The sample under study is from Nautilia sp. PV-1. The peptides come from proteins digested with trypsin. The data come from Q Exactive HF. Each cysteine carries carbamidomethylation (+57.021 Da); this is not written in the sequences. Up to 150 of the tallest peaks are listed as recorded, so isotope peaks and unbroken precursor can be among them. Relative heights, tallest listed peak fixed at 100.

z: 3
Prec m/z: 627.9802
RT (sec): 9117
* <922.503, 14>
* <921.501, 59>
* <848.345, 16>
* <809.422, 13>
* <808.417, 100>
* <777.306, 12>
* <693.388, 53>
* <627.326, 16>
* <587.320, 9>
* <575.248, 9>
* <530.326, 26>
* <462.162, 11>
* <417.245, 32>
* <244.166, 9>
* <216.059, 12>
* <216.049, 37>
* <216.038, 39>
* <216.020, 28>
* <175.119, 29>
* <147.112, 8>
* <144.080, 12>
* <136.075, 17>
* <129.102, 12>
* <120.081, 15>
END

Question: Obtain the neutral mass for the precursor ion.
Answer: Neutral mass: 1880.919 Da; formula: (m/z − 1.00728) × 3.

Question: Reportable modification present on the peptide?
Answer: Yes, the peptide is modified: oxidation on M1.

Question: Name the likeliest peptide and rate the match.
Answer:
1. M[+15.9949]ADQISDAILDYIIER | almost certain

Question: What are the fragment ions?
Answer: 808.417 [y6], 921.501 [y7], 693.388 [y5], 417.245 [y3], 175.119 [y1], 530.326 [y4], 136.075 [Y immonium], 848.345 [b8], 922.503 [y7 M+1], 809.422 [y6 M+1], 777.306 [b7], 462.162 [b4], 575.248 [b5]

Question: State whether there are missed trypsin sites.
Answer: Zero.

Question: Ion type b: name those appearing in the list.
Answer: b4, b5, b7 and b8.